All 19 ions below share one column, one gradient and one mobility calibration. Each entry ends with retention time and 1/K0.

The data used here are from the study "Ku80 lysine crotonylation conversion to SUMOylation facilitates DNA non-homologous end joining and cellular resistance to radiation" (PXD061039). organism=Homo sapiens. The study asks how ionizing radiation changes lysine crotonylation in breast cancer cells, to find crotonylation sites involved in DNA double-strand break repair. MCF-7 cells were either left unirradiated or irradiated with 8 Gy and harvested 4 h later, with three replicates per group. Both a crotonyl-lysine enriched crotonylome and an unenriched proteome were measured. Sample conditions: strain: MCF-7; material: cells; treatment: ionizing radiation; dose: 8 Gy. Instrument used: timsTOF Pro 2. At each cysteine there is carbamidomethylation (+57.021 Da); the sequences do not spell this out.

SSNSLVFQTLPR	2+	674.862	40.3	0.981
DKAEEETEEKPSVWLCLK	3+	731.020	37.3	0.941
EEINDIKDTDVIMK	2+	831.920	31.8	1.114
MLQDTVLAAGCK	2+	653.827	28.6	0.974
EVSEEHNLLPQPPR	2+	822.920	24.1	1.087
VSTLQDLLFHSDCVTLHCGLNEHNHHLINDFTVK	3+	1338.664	59.6	1.217
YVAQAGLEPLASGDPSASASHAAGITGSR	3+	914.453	38.9	1.028
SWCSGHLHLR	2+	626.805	10.0	0.956
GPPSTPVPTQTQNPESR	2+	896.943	14.3	1.092
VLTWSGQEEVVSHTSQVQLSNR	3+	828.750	39.8	0.966
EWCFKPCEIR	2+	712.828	31.5	1.011
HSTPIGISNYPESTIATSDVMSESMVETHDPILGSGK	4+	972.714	64.7	1.117
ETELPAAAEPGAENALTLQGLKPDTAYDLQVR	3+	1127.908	65.1	1.118
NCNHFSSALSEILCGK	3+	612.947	51.5	0.835
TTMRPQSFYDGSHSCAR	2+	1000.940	10.0	1.158
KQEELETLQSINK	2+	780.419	18.9	1.026
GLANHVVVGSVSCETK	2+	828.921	16.3	1.081
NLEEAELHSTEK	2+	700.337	8.5	1.002
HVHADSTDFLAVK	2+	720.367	16.4	1.021